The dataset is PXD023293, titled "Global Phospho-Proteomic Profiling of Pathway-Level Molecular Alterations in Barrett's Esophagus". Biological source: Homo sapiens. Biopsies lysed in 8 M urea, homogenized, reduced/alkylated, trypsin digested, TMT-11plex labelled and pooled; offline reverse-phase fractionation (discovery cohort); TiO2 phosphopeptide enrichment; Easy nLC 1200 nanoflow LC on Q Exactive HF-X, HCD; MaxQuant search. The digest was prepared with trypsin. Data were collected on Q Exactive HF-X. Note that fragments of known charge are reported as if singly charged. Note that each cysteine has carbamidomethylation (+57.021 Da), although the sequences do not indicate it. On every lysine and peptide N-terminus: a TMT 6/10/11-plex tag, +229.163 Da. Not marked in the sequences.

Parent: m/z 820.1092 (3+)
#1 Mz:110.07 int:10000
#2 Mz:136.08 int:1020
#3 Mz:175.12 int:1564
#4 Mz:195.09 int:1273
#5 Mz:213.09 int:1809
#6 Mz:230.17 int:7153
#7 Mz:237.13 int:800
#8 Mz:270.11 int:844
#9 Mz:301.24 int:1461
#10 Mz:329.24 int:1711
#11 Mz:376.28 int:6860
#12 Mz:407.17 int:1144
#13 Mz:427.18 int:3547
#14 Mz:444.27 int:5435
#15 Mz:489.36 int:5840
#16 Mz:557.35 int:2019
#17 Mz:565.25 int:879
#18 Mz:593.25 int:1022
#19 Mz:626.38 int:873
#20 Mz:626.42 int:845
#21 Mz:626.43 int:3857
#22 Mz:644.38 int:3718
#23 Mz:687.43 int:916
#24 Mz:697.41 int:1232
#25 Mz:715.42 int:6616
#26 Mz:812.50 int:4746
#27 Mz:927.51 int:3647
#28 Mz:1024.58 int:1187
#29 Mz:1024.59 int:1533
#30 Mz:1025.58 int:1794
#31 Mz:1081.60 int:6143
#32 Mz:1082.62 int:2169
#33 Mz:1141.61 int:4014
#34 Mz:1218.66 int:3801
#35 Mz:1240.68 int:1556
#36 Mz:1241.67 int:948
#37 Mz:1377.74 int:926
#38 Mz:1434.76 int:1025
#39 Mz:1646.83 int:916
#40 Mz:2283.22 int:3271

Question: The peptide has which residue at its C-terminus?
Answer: K, lysine.

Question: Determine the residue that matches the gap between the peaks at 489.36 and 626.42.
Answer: The gap comes to 137.06. The residue that fits is histidine (H), residue mass 137.06.

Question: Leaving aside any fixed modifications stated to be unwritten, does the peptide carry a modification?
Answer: None to report.

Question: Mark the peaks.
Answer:
mz,ion
110.07,H immonium
230.17,intact tag
376.28,y1
715.42,b5
1081.60,y7
489.36,y2
444.27,b2
812.50,y4
1218.66,y8
644.38,b4
427.18,int PDVD
557.35,b3
213.09,int PD
329.24,b1
301.24,a1
195.09,int HG
697.41,b5-H2O
1024.58,y6
407.17,int HGPD
1377.74,b11
1646.83,b14
626.38,b4-H2O
626.42,y3
270.11,int GPD
237.13,int VH

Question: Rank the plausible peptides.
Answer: VDISAPDVDVHGPDWHLK
Reliability: 0.99

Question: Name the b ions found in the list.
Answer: b1, b2, b3, b4, b5, b11 and b14.

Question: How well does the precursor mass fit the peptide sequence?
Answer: The error is 0.0 ppm relative to the theoretical m/z of 820.1092.